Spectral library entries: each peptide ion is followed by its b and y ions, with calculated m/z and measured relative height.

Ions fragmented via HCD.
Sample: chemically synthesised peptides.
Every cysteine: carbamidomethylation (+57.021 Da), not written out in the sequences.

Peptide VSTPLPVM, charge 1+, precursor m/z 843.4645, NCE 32
{249.127, 70}[y2] {288.155, 20}[b3]
{346.180, 1000}[y3] {385.208, 60}[b4]
{459.264, 40}[y4] {498.292, 60}[b5]
{556.316, 160}[y5] {595.345, 10}[b6]
{657.364, 30}[y6] {694.413, 20}[b7]

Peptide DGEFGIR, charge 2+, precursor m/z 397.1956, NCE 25
{173.056, 370}[b2] {175.119, 160}[y1]
{246.650, 50}[y4(2+)] {288.203, 50}[y2]
{302.098, 240}[b3] {345.224, 580}[y3]
{492.293, 1000}[y4] {621.336, 190}[y5]
{678.357, 60}[y6]

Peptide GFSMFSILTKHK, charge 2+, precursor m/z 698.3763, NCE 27
{147.113, 270}[y1] {205.097, 320}[b2]
{284.172, 480}[y2] {292.129, 740}[b3]
{412.267, 160}[y3] {423.170, 90}[b4]
{487.295, 140}[y8(2+)] {513.314, 360}[y4]
{552.815, 270}[y9(2+)] {570.238, 130}[b5]
{596.331, 990}[y10(2+)] {625.324, 110}[b11(2+)]
{626.398, 540}[y5] {657.270, 50}[b6]
{669.866, 260}[y11(2+)] {739.482, 300}[y6]
{770.354, 60}[b7] {826.515, 1000}[y7]
{883.438, 80}[b8] {973.583, 950}[y8]
{1104.623, 240}[y9] {1112.581, 60}[b10]
{1191.655, 320}[y10] {1249.640, 40}[b11]

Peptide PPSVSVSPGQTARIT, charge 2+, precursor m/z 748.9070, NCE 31
{120.066, 30}[y1] {195.113, 110}[b2]
{233.150, 20}[y2] {282.145, 220}[b3]
{381.213, 320}[b4] {389.251, 40}[y3]
{422.238, 40}[y8(2+)] {460.288, 30}[y4]
{465.754, 40}[y9(2+)] {468.245, 240}[b5]
{561.336, 70}[y5] {567.314, 200}[b6]
{632.836, 330}[b13(2+)] {654.346, 280}[b7]
{689.394, 250}[y6] {700.381, 730}[y14(2+)]
{746.416, 70}[y7] {843.468, 930}[y8]
{930.500, 1000}[y9] {936.479, 40}[b10]
{1029.569, 300}[y10] {1108.563, 20}[b12]
{1116.601, 650}[y11] {1215.669, 170}[y12]
{1302.701, 310}[y13] {1399.754, 250}[y14]

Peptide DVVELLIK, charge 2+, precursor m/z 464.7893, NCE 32
{147.113, 167}[y1] {215.103, 452}[b2]
{260.197, 262}[y2] {314.171, 24}[b3]
{357.742, 24}[y6(2+)] {373.281, 167}[y3]
{443.214, 24}[b4] {486.365, 238}[y4]
{615.408, 357}[y5] {714.476, 1000}[y6]

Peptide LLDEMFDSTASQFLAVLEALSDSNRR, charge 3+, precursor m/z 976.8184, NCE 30
{175.119, 90}[y1] {227.175, 244}[b2]
{342.202, 321}[b3] {471.245, 141}[b4]
{532.295, 154}[y4] {580.805, 26}[y10(2+)]
{602.285, 51}[b5] {795.934, 38}[y14(2+)]
{859.963, 38}[y15(2+)] {903.479, 385}[y16(2+)]
{938.997, 321}[y17(2+)] {989.521, 321}[y18(2+)]
{1033.037, 987}[y19(2+)] {1090.551, 1000}[y20(2+)]
{1164.085, 949}[y21(2+)] {1229.605, 410}[y22(2+)]
{1294.126, 115}[y23(2+)] {1351.640, 295}[y24(2+)]

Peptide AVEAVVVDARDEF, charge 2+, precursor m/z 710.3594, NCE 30
{166.086, 40}[y1] {171.113, 490}[b2]
{295.129, 20}[y2] {300.155, 560}[b3]
{371.193, 770}[b4] {470.261, 350}[b5]
{566.257, 40}[y4] {569.329, 110}[b6]
{637.294, 470}[y5] {752.321, 370}[y6]
{783.425, 20}[b8] {851.389, 610}[y7]
{950.458, 1000}[y8] {1010.563, 40}[b10]
{1049.526, 320}[y9] {1120.563, 200}[y10]
{1125.590, 20}[b11] {1249.606, 150}[y11]
{1254.632, 20}[b12]